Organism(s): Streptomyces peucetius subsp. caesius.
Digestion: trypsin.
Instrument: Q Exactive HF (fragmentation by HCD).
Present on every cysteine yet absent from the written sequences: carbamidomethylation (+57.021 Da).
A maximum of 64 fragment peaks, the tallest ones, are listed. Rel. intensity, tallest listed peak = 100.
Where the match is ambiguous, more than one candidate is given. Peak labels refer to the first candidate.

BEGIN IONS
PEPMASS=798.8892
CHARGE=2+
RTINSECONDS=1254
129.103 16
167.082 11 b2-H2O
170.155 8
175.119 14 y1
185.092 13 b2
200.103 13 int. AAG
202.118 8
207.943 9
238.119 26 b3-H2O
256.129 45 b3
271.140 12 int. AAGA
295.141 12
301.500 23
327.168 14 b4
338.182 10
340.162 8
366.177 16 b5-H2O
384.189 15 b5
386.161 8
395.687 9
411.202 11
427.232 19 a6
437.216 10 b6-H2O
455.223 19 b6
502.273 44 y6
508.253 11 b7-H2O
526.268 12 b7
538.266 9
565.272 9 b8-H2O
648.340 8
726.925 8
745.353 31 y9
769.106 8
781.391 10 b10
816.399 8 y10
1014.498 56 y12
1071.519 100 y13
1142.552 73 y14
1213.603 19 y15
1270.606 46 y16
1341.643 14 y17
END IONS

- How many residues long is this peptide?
  Length: 20 residues.

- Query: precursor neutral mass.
  Result 1595.764 Da; calc: (m/z − 1.00728) × 2.

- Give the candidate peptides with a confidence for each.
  {"PSAAGAAGPTAGADGAGAAR": 0.99}

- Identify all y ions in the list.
  y1, y6, y9, y10, y12, y13, y14, y15, y16 and y17.

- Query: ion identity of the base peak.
  The signal at m/z 1071.519 corresponds to y13, namely the last 13 residues (GPTAGADGAGAAR), charge 1+.

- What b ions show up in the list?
  b2, b3, b4, b5, b6, b7 and b10.

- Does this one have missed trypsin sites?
  No, none.